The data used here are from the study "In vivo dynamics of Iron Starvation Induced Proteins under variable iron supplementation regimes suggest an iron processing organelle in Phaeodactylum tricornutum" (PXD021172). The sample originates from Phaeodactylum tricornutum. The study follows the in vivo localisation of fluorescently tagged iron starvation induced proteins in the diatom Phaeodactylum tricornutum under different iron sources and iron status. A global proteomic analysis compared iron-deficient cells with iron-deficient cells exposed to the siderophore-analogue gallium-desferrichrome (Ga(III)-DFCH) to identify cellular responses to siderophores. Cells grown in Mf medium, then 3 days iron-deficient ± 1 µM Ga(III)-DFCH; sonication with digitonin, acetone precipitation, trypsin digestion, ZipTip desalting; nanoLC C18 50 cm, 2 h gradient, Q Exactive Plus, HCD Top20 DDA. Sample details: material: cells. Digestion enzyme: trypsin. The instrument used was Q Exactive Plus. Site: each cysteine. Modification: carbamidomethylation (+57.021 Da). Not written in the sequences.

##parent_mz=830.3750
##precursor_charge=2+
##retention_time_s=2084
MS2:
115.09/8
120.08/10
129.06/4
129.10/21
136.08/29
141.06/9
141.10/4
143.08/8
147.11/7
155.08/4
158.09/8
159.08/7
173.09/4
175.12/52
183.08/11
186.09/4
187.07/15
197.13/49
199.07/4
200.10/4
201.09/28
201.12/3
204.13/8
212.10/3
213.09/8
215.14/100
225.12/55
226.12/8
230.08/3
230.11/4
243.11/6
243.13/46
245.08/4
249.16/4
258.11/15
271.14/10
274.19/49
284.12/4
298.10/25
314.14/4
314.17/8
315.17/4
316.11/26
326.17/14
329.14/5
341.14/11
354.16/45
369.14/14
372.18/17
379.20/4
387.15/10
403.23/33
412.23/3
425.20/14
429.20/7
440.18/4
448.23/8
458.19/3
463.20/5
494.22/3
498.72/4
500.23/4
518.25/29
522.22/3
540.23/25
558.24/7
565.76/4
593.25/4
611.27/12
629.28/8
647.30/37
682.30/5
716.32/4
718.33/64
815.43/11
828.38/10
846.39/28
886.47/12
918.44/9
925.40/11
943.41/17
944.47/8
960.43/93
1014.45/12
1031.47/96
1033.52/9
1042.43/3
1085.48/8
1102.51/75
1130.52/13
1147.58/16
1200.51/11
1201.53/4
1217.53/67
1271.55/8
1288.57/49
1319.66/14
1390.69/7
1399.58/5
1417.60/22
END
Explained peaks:
| m/z | ion |
|---|---|
| 215.14 | a2 |
| 1031.47 | y9 |
| 960.43 | y8 |
| 1102.51 | y10 |
| 1217.53 | y11 |
| 718.33 | y6 |
| 225.12 | b2-18 |
| 175.12 | y1 |
| 1288.57 | y12 |
| 274.19 | y2 |
| 243.13 | b2 |
| 354.16 | b3-18 |
| 647.30 | y5 |
| 403.23 | y3 |
| 518.25 | y4 |
| 201.09 | int. EA |
| 846.39 | y7 |
| 316.11 | int. EAD |
| 540.23 | b5-18 |
| 298.10 | int. EAD-18 |
| 1417.60 | y13 |
| 372.18 | b3 |
| 943.41 | y8-17 |
| 187.07 | int. AD |
| 258.11 | int. ADA |
| 425.20 | b4-18 |
| 1014.45 | y9-17 |
| 611.27 | b6-18 |
| 1200.51 | y11-17 |
| 183.08 | int. EA-18 |
| 387.15 | int. EADA |
| 828.38 | y7-18 |
| 158.09 | y1-17 |
| 1085.48 | y10-17 |
| 314.17 | int. LEA |
| 629.28 | b6 |
| 1271.55 | y12-17 |
| 558.24 | b5 |
| 429.20 | int. LEAD |
| 159.08 | int. AD-28 |
| 243.11 | int. NQ |
| 329.14 | int. QAE |
| 682.30 | b7-18 |
| 186.09 | int. AN |
| 200.10 | int. QA |
| 245.08 | int. ED |
| 173.09 | int. EA-28 |
Ranked matches:
1. ELEADAANQAEDEVR - almost certain, 99%
Monoisotopic mass: 1658.7384 Da | Explained intensity: 75% | Cleavages seen: 13 of 14 | Source protein: Uncharacterized protein (PTTT1_LOCUS30161, A0A8J9SPR6)
Probably mixed in: AAQATANFASQSGPLAR [z=2] - b2 143.08, b3 271.14, y8 815.43, y9 886.47, y11 1147.58, y13 1319.66, y14 1390.69